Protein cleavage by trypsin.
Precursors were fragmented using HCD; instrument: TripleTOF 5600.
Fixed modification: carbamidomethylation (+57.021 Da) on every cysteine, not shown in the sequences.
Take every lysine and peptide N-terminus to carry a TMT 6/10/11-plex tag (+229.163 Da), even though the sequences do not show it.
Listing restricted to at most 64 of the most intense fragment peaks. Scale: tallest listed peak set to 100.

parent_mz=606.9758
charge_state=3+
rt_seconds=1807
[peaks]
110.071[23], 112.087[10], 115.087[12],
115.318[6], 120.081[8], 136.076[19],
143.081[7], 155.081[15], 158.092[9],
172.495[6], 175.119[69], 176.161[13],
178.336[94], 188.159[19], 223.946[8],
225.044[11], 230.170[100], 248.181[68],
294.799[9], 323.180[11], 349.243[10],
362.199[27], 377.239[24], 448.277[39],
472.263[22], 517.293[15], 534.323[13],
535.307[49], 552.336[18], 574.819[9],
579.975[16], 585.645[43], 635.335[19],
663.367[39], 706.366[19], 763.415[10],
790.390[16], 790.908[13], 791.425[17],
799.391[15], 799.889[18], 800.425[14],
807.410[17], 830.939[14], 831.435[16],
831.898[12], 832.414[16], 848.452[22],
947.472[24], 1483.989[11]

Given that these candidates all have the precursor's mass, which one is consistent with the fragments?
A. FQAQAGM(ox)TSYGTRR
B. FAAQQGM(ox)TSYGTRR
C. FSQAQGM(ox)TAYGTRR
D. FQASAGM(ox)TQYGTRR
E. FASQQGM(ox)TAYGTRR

The peptide is FASQQGM(ox)TAYGTRR (E). Series b and y, matched ions: 2 for A, 3 for B, 6 for C, 4 for D and 8 for E.

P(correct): 0.99
Ion assignments: 112.087 imm. R-NH3 | 120.081 imm. F | 136.076 imm. Y | 158.092 y1-NH3 | 175.119 y1 | 230.170 tag ion | 349.243 a1 | 362.199 y6^2 | 377.239 b1 | 448.277 b2 | 472.263 y4-NH3 | 517.293 b3-H2O | 535.307 b3 | 585.645 prec-CH4SO^3 | 663.367 b4 | 706.366 y6-NH3 | 791.425 b5 | 807.410 y7-NH3 | 848.452 b6